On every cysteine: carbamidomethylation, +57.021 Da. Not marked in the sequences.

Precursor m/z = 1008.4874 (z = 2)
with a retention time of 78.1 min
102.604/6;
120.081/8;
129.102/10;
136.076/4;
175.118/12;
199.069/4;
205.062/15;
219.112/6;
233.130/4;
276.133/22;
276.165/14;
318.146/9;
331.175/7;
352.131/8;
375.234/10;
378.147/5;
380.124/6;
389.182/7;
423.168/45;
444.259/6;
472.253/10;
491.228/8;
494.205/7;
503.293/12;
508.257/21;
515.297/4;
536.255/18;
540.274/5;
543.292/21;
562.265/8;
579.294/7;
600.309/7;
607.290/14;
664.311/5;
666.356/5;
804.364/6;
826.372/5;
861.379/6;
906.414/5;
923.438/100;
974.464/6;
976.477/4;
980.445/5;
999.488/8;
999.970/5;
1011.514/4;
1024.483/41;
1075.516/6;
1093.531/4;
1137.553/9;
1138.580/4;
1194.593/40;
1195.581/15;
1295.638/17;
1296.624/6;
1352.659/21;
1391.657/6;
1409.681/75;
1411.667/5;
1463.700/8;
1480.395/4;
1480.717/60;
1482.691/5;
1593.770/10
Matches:
#1 AFGM[Oxidation]IAGGTGLTPCYQVTR, 99%
Modifications: oxidation on M4 | Error: -0.1 ppm | Matched intensity: 79% | Bonds covered: 15 of 18 | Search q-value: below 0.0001 | Organism: Marchantia polymorpha | Neutral mass: 2014.960 Da | Stretches of unproven order: A1-F2, G10-L11, P13-C14
Fragment annotation: [(175.118, "y1"), (276.165, "y2"), (375.234, "y3"), (503.293, "y4"), (666.356, "y5"), (923.438, "y7"), (1024.483, "y8"), (1194.593, "y10"), (1295.638, "y11"), (1352.659, "y12"), (1409.681, "y13"), (1480.717, "y14"), (219.112, "b2"), (276.133, "b3"), (423.168, "b4"), (536.255, "b5"), (607.290, "b6"), (664.311, "b7"), (1093.531, "b12"), (906.414, "y7-NH3"), (1463.700, "y14-NH3"), (472.253, "b5-CH4SO"), (543.292, "b6-CH4SO"), (600.309, "b7-CH4SO"), (804.364, "b9-H2O"), (1075.516, "b12-H2O"), (508.257, "a5"), (579.294, "a6"), (999.488, "p-H2O^2"), (999.970, "p-NH3^2"), (205.062, "internal-GM[Oxidation]"), (318.146, "internal-GM[Oxidation]I"), (352.131, "internal-FGM[Oxidation]"), (389.182, "internal-GM[Oxidation]IA"), (120.081, "Imm-F"), (136.076, "Imm-Y")]

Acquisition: Taxonomy: Marchantia polymorpha. Experimental condition: run type: fraction series; material: thallus with rhizoids; pooled conditions: Tak-1, Tak-2, Mpfer-1, Mpmri-1; extract: strong cation exchange fractionation; fraction: SCX fraction 8. The proteins had been digested by trypsin. Spectra from Q Exactive Plus, fragmentation method HCD.